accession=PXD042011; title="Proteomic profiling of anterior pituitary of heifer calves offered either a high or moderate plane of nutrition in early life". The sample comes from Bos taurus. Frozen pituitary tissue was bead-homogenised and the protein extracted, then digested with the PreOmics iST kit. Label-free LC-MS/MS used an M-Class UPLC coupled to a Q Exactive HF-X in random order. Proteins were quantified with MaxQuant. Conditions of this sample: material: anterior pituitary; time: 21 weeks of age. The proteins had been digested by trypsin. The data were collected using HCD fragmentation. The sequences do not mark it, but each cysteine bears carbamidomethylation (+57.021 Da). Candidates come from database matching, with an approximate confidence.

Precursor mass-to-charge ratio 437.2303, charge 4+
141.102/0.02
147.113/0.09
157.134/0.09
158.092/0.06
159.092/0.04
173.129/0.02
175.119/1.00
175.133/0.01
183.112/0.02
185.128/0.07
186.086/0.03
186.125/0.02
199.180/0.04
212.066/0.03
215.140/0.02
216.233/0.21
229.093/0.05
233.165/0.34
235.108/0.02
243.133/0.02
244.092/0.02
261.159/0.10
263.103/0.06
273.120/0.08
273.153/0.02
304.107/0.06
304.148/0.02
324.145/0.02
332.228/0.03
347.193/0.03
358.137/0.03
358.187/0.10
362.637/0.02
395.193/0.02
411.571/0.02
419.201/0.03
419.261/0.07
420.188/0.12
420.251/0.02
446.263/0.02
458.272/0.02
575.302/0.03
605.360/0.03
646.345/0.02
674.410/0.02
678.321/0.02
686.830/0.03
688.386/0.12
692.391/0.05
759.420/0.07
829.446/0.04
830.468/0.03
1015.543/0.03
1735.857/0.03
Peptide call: IFINNEWHSSVSGKK (0.99)
Formula: C79H120N22O23; Calculated monoisotopic mass: 1744.8897 Da; Precursor neutral mass: 1744.892 Da
Interpreted peaks:
141.102/0.02 [unknown]
147.113/0.09 [y1]
157.134/0.09 [unknown]
158.092/0.06 [unknown]
159.092/0.04 [W immonium]
173.129/0.02 [unknown]
175.119/1.00 [unknown]
175.133/0.01 [unknown]
183.112/0.02 [unknown]
185.128/0.07 [unknown]
186.086/0.03 [unknown]
186.125/0.02 [unknown]
199.180/0.04 [unknown]
212.066/0.03 [unknown]
215.140/0.02 [unknown]
216.233/0.21 [unknown]
229.093/0.05 [unknown]
233.165/0.34 [a2]
235.108/0.02 [unknown]
243.133/0.02 [unknown]
244.092/0.02 [unknown]
261.159/0.10 [b2]
263.103/0.06 [unknown]
273.120/0.08 [unknown]
273.153/0.02 [internal SGK]
304.107/0.06 [unknown]
304.148/0.02 [unknown]
324.145/0.02 [unknown]
332.228/0.03 [y3]
347.193/0.03 [unknown]
358.137/0.03 [internal NNE]
358.187/0.10 [unknown]
362.637/0.02 [unknown]
395.193/0.02 [unknown]
411.571/0.02 [unknown]
419.201/0.03 [unknown]
419.261/0.07 [y4]
420.188/0.12 [unknown]
420.251/0.02 [unknown]
446.263/0.02 [unknown]
458.272/0.02 [unknown]
575.302/0.03 [unknown]
605.360/0.03 [y6]
646.345/0.02 [unknown]
674.410/0.02 [unknown]
678.321/0.02 [y12-NH3²⁺]
686.830/0.03 [y12²⁺]
688.386/0.12 [unknown]
692.391/0.05 [y7]
759.420/0.07 [unknown]
829.446/0.04 [y8]
830.468/0.03 [unknown]
1015.543/0.03 [unknown]
1735.857/0.03 [unknown]